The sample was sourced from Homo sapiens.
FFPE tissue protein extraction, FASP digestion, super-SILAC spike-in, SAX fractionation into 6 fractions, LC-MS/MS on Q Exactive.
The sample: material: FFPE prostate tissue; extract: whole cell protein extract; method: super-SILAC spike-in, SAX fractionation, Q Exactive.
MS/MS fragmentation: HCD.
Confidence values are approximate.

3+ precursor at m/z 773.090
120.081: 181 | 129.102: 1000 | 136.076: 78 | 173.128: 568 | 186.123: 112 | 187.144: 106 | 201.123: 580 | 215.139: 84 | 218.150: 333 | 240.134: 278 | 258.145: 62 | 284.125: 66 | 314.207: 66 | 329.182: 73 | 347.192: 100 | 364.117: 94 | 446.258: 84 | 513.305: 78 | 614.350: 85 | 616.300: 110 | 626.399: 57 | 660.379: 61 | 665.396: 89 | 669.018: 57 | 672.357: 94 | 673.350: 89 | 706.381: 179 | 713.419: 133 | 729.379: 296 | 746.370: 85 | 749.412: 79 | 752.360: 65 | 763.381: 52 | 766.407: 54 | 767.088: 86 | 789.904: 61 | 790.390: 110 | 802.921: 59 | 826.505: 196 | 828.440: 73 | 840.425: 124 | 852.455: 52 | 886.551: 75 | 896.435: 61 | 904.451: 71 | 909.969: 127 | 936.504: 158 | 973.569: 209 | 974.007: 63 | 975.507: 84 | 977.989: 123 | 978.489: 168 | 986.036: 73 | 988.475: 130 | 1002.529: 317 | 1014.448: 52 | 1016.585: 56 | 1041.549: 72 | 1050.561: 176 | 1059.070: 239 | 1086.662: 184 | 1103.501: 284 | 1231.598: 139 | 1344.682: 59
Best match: SLLGKDVLFLKDC[Carbamidomethyl]VGPEVEKA - high
Modified residues: carbamidomethylation on C13 | Explained intensity: 67%
Fragment assignments:
120.081: 181 "Imm-F" | 129.102: 1000 "none" | 136.076: 78 "none" | 173.128: 568 "a2" | 186.123: 112 "GK internal" | 187.144: 106 "none" | 201.123: 580 "b2" | 215.139: 84 "none" | 218.150: 333 "y2" | 240.134: 278 "EK-H2O internal" | 258.145: 62 "EK internal" | 284.125: 66 "GPE internal" | 314.207: 66 "b3" | 329.182: 73 "y3-H2O" | 347.192: 100 "y3" | 364.117: 94 "none" | 446.258: 84 "y4" | 513.305: 78 "none" | 614.350: 85 "b6" | 616.300: 110 "y11++" | 626.399: 57 "none" | 660.379: 61 "none" | 665.396: 89 "b12++" | 669.018: 57 "none" | 672.357: 94 "y6" | 673.350: 89 "none" | 706.381: 179 "y19+++" | 713.419: 133 "b7" | 729.379: 296 "y7" | 746.370: 85 "none" | 749.412: 79 "none" | 752.360: 65 "none" | 763.381: 52 "none" | 766.407: 54 "none" | 767.088: 86 "parent-H2O+++" | 789.904: 61 "none" | 790.390: 110 "none" | 802.921: 59 "y14++" | 826.505: 196 "b8" | 828.440: 73 "y8" | 840.425: 124 "none" | 852.455: 52 "y15++" | 886.551: 75 "none" | 896.435: 61 "none" | 904.451: 71 "none" | 909.969: 127 "y16++" | 936.504: 158 "b17++" | 973.569: 209 "b9" | 974.007: 63 "y17++" | 975.507: 84 "none" | 977.989: 123 "none" | 978.489: 168 "none" | 986.036: 73 "b18++" | 988.475: 130 "y9" | 1002.529: 317 "y18++" | 1014.448: 52 "none" | 1016.585: 56 "none" | 1041.549: 72 "b19-H2O++" | 1050.561: 176 "b19++" | 1059.070: 239 "y19++" | 1086.662: 184 "b10" | 1103.501: 284 "y10" | 1231.598: 139 "y11" | 1344.682: 59 "y12"